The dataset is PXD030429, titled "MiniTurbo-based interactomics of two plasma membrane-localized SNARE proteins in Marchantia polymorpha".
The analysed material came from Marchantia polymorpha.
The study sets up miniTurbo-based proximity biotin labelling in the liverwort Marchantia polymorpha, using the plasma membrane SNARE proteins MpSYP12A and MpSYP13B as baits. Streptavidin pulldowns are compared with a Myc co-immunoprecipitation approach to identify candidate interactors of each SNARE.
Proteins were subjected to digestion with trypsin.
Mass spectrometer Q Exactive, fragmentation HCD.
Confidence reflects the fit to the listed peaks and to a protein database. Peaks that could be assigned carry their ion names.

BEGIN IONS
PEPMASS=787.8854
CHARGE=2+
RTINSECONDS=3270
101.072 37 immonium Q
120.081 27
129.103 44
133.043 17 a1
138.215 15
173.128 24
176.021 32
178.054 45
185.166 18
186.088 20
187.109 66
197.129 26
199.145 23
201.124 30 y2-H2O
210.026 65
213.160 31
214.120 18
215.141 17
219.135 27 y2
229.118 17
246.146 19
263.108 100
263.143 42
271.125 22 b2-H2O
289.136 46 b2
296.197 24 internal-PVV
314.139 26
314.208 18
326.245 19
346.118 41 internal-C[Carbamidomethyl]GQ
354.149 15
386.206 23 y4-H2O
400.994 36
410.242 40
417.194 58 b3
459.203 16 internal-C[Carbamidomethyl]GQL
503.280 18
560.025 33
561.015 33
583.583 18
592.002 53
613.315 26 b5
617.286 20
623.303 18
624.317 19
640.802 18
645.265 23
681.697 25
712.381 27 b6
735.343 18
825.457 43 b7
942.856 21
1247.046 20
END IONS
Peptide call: C[Carbamidomethyl]KQPVVIADC[Carbamidomethyl]GQLS [high, 90%]
Formula: C65H111N19O22S2
Share of listed intensity explained: 28%
Source protein: Peptidyl-prolyl cis-trans isomerase (AXG93_3932s1030, A0A176VHH1)
Order taken from the database: C1-K2, P4-V5, A8-Q12, L13-S14